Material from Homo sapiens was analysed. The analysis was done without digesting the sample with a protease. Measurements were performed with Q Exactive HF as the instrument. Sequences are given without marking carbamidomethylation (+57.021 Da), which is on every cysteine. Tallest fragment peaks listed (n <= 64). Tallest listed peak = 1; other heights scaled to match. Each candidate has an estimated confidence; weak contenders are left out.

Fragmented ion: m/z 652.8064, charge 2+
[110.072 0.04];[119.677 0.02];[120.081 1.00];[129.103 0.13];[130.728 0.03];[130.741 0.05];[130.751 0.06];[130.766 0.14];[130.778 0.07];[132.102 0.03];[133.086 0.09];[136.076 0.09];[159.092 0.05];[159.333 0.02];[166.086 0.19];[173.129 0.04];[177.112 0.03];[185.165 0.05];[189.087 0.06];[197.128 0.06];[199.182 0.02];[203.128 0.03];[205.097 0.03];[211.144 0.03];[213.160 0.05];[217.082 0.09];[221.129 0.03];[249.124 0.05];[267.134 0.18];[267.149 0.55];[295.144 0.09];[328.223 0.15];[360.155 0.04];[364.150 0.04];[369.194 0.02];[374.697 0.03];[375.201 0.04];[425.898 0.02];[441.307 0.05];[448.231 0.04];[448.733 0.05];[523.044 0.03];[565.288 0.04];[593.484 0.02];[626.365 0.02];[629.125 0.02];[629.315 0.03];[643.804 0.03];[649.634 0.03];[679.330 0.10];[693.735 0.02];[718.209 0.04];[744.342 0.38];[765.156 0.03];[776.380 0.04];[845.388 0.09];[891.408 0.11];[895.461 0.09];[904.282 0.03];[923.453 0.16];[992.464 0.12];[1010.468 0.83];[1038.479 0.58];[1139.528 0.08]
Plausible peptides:
  FFGGRNPFDTF (99%)
Modifications: none | Theoretical neutral mass: 1303.5986 Da | Mass error: -0.2 ppm | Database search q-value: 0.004 | Protein: DnaJ homolog subfamily B member 1 (DNAJB1, P25685) | Location: 105-115 | Observed mass: 1303.598 Da | Stretches of unproven order: G3-R5
Fragment ions: y1 (166.086), y2 (267.134), y9 (1010.468), b2 (295.144), b5 (565.288), b6 (679.330), b7 (776.380), b8 (923.453), b9 (1038.479), b10 (1139.528), y2-H2O (249.124), y3-H2O (364.150), y9-H2O (992.464), a2 (267.149), a8 (895.461), precursor-H2O(2+) (643.804), internal DT-CO (189.087), internal FG (205.097), internal DT (217.082), internal PFD (360.155), imm F (120.081)